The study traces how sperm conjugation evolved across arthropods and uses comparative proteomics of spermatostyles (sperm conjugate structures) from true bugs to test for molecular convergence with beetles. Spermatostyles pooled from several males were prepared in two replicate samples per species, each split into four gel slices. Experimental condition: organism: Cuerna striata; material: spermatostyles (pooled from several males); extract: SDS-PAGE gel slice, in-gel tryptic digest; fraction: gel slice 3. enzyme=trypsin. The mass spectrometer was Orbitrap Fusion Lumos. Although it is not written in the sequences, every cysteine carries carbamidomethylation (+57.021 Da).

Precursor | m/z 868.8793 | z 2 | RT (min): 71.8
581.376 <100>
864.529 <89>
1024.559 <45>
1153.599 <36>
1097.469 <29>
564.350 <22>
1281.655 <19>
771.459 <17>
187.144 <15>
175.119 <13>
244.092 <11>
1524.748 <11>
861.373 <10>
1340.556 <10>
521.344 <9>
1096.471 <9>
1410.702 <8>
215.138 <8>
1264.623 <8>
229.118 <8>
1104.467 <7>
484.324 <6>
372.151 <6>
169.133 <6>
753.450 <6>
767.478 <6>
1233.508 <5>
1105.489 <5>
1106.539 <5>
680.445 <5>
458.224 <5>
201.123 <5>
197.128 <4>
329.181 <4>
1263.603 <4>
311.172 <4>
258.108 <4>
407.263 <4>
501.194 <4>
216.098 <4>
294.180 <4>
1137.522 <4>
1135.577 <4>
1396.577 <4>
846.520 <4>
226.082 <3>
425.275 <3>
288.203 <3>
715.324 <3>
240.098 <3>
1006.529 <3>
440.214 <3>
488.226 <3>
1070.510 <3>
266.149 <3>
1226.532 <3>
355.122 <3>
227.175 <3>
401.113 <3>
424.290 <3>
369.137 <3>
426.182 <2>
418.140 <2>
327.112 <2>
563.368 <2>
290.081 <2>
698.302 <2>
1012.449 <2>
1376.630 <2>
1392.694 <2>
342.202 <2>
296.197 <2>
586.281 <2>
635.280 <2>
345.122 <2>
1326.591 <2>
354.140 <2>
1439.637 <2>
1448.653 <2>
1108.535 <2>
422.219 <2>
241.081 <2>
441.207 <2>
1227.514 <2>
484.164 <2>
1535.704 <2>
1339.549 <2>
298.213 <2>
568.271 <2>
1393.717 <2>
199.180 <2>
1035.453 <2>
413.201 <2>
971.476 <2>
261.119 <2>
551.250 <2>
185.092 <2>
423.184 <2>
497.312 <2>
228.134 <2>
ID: NSPVNEPCSPWMYR - 0.90
Chemical formula: C75H109N21O23S2 | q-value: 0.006 | From protein: V-type proton ATPase subunit a (g.13598, A0A1B6GVP0) | Location: 368-381 | Precursor neutral mass: 1735.744 Da
Peak labels: 175.119 [y1], 1096.471 [y8], 1339.549 [y10], 1535.704 [y12]